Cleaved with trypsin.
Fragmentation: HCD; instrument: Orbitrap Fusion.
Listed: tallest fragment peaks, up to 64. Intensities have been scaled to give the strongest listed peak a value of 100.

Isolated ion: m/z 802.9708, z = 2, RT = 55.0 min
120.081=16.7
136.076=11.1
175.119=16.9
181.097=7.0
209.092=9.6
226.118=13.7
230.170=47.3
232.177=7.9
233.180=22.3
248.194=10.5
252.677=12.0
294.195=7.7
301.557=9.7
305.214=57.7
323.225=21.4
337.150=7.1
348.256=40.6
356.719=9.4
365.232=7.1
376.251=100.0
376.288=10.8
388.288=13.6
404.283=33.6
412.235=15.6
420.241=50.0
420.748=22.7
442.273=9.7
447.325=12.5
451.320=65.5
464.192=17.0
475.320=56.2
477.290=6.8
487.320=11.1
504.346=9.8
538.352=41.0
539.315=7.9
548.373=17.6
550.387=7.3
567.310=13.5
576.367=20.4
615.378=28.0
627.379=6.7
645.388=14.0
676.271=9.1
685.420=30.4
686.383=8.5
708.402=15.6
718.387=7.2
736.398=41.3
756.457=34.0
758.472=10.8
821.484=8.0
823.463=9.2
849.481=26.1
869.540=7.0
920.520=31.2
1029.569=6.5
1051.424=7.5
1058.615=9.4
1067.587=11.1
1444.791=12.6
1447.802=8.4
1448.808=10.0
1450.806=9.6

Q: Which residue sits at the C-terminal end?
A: K, that is, lysine.

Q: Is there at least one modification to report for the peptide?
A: Yep: a TMTpro tag on the N-terminus, carbamidomethylation on C4 and a TMTpro tag on K9.

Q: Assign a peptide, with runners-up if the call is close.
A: [TMTpro]-AVTC[Carbamidomethyl]IAFSK[TMTpro] (near certain)

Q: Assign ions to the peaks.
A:
m/z 120.081: imm F
m/z 305.214: cleaved tag
m/z 348.256: a(1)
m/z 376.251: b(1)
m/z 447.325: a(2)
m/z 451.320: y(1)
m/z 475.320: b(2)
m/z 538.352: y(2)
m/z 548.373: a(3)
m/z 576.367: b(3)
m/z 685.420: y(3)
m/z 708.402: a(4)
m/z 718.387: b(4)-H2O
m/z 736.398: b(4)
m/z 756.457: y(4)
m/z 821.484: a(5)
m/z 849.481: b(5)
m/z 869.540: y(5)
m/z 920.520: b(6)
m/z 1029.569: y(6)
m/z 1067.587: b(7)

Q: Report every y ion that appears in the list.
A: y1, y2, y3, y4, y5 and y6.

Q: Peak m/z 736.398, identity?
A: The peak at m/z 736.398 is the ion b(4), which here means the first 4 residues (AVTC), charge 1+.

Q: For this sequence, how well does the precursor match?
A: The expected m/z is 802.9699, making the error +1.1 ppm.

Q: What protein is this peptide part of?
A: Echinoderm microtubule-associated protein-like 1 (Eml1, Q4V8C3), residues 326 to 334.